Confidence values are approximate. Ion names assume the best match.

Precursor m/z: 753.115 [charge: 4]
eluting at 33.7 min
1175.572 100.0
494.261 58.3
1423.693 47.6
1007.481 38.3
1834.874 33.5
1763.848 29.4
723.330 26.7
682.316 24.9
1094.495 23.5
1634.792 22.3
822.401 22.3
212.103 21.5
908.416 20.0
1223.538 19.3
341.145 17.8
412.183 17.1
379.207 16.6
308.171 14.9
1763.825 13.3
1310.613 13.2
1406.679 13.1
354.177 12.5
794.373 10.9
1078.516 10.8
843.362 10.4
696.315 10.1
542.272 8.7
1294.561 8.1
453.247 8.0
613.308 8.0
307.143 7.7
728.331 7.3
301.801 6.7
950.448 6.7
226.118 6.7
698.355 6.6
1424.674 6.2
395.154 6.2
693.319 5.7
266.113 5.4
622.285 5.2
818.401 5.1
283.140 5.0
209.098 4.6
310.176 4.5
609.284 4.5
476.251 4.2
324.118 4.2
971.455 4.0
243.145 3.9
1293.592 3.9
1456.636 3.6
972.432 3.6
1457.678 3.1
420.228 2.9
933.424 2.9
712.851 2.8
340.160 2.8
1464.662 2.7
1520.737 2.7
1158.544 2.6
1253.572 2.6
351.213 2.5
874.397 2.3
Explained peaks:
PN internal 212.10
PGA internal 226.12
b3 308.17
y2 310.18
PGAN internal 340.16
PNE internal 341.15
a4 351.21
PAGQ internal 354.18
b4 379.21
PNEA internal 412.18
PGANL internal 453.25
y4-H2O 476.25
y4 494.26
b5 542.27
y5 609.28
b6 613.31
y6 723.33
b7 728.33
y7 822.40
b8 843.36
y8-NH3 933.42
y8 950.45
b9 971.46
y9 1007.48
y10 1078.52
y11-NH3 1158.54
y11 1175.57
b13-NH3 1293.59
b13 1310.61
b14-NH3 1406.68
b14 1423.69
b15 1520.74
b16 1634.79
b17 1763.83
b18 1834.87
Leading candidate: VAHAYADDKPGANLPNEAPAGQVNDPSYK, 99%
Chemical formula: C131H197N37O45
Share of listed intensity explained: 71%
Protein: Histone chaperone domain-containing protein (SMACR_04537, A0A8S8ZJ92)
Protein positions: 4-32
Taxon: Sordaria macrospora
Neutral mass: 3008.431 Da
Stretches of unproven order: V1-H3, P10-N13, P26-S27, Y28-K29

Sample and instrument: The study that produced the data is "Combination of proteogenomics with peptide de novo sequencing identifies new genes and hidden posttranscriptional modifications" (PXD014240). This sample is of Sordaria macrospora origin. The sample: strain: R19027 (wild type); genotype: wild type; genome: PRJNA391581; material: mycelium; time: 7 days; medium: BMM liquid medium; method: trypsin digestion, pH 8. The protease here was trypsin.